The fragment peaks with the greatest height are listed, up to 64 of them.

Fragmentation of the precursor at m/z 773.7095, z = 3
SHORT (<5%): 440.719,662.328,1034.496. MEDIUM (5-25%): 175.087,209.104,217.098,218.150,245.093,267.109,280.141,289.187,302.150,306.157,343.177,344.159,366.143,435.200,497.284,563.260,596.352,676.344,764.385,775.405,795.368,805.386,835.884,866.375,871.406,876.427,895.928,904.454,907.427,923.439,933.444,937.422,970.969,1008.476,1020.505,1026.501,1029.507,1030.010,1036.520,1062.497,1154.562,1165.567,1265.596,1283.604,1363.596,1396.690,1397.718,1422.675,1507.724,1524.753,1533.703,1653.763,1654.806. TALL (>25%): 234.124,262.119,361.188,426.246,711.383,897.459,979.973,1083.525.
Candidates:
1) NFVPAHEQIEAGEWDVAHAAK, very high, 99%
Precursor error: -0.6 ppm
Explained intensity: 77%
Bond coverage: 16 of 20
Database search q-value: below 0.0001
Source protein: Formate dehydrogenase (FUG_LOCUS356091, A0A2H3FX33)
Position in protein: 138-158
Precursor neutral mass: 2318.107 Da
Stretches of unproven order: N1-F2, P4-A5, H6-E7, A20-K21
Fragment annotation:
mz,ion
209.10,internal AH
218.15,y2
234.12,a2
245.09,b2-NH3
262.12,b2
267.11,internal HE
280.14,internal AHA
289.19,y3
306.16,internal PAH
343.18,b3-H2O
344.16,b3-NH3
361.19,b3
426.25,y4
435.20,internal PAHE
440.72,y8-NH3++
497.28,y5
563.26,internal PAHEQ
596.35,y6
676.34,internal PAHEQI
711.38,y7
895.93,y16++
897.46,y8
923.44,b8
970.97,y18-H2O++
979.97,y18++
1020.51,y19-H2O++
1026.50,y9
1029.51,y19++
1030.01,y19++ 13C
1036.52,b9
1083.53,y10
1154.56,y11
1165.57,b10
1265.60,y12-H2O
1283.60,y12
1396.69,y13
1422.68,b13
1507.72,y14-NH3
1524.75,y14

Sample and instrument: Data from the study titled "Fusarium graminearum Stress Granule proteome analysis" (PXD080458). Material from Fusarium graminearum was analysed. The sample: extract: stress granule-enriched fraction. Digestion was done with trypsin. For these measurements the instrument was Q Exactive.